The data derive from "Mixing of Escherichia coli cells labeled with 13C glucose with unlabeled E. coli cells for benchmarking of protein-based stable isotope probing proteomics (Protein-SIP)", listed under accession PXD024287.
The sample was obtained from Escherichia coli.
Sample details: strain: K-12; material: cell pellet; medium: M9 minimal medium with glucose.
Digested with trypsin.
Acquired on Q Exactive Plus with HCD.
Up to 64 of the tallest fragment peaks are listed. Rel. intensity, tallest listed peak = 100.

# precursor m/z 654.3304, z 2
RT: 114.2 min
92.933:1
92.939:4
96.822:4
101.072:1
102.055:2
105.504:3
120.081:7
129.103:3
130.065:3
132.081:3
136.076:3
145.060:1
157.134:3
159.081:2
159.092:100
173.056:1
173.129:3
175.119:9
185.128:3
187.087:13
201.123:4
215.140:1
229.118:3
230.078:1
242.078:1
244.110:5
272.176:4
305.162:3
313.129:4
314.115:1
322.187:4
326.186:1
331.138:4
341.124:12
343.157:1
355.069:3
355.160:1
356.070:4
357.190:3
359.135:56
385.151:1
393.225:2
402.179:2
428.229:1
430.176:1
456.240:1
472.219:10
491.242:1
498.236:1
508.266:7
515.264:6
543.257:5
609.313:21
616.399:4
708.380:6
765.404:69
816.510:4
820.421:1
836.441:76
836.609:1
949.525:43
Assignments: 175.119 is y1+ +R; 322.187 is y2+ +F; 508.266 is y3+ +W; 609.313 is y4+ +T; 708.380 is y5+ +V; 765.404 is y6+ +G; 836.441 is y7+ +A; 949.525 is y8+ +L; 173.056 is b2+ +DG; 359.135 is b3+ +W; 472.219 is b4+ +L; 543.257 is b5+ +A; 305.162 is y2-NH3+; 491.242 is y3-NH3+; 341.124 is b3-H2O+; 145.060 is a2+; 331.138 is a3+; 515.264 is a5+; 157.134 is int(LA-CO); 173.129 is int(VT-CO); 185.128 is int(LA); 201.123 is int(VT); 244.110 is int(GW); 357.190 is int(GWL); 428.229 is int(GWLA); 120.081 is immonium F; 159.092 is immonium W
Top candidate: DGWLAGVTWFR (99%)
Formula: C63H86N16O15; Theoretical neutral mass: 1306.6459 Da; Precursor mass error: +0.3 ppm; Share of listed intensity explained: 85%; Backbone bonds with an ion: 9 of 10; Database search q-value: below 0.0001; From protein: Ferrienterobactin receptor (fepA, P05825); Position in protein: 541-551; Order not shown by the fragments: D1-G2